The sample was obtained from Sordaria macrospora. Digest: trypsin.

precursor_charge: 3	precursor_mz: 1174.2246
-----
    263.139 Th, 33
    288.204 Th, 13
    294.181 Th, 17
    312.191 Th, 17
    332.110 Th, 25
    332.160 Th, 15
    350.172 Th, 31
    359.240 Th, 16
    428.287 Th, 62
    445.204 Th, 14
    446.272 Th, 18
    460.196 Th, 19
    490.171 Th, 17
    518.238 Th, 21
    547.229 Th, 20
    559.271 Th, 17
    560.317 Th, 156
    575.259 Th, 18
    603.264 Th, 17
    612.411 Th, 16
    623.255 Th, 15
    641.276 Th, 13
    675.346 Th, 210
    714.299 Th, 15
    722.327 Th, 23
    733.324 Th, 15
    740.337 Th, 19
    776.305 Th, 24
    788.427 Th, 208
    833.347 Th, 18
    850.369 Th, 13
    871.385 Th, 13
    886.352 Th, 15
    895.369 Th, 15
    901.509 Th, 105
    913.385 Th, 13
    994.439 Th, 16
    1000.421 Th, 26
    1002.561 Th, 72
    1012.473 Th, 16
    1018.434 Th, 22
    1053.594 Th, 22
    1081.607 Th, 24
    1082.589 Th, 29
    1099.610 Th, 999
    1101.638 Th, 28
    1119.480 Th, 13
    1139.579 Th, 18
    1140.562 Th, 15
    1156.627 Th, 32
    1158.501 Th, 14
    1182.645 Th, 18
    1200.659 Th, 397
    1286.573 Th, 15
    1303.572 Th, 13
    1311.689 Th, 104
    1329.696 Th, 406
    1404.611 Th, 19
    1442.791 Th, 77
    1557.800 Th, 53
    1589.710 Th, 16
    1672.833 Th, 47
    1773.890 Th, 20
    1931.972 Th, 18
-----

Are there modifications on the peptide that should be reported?
No, there is none to report.

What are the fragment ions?
y2 +IR 288.204; y3 +A 359.240; y4 +S 446.272; y5 +N 560.317; y6 +D 675.346; y7 +I 788.427; y8 +L 901.509; y9 +T 1002.561; y10 +P 1099.610; y11 +T 1200.659; y12 +E 1329.696; y13 +I 1442.791; y14 +D 1557.800; y15 +D 1672.833; y16 +T 1773.890; y18 +GT 1931.972; b2 +VY 263.139; b3 +S 350.172; b6 +WGF 740.337; b11 1303.572; b12 +T 1404.611; b14 +GQ 1589.710; y10-H2O 1081.607; y10-NH3 1082.589; y11-H2O 1182.645; y12-H2O 1311.689; b3-H2O 332.160; b4-H2O 518.238; b5-H2O 575.259; b6-H2O 722.327; b9-H2O 994.439; b10-NH3 1158.501; internal-PTL-H2O 294.181; internal-PTL 312.191; internal-TDD 332.110

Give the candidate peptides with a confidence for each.
VYSWGFSANYQTGQGTTDDIETPTLIDNSAIR (firm, 99%)

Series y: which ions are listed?
y2, y3, y4, y5, y6, y7, y8, y9, y10, y11, y12, y13, y14, y15, y16 and y18.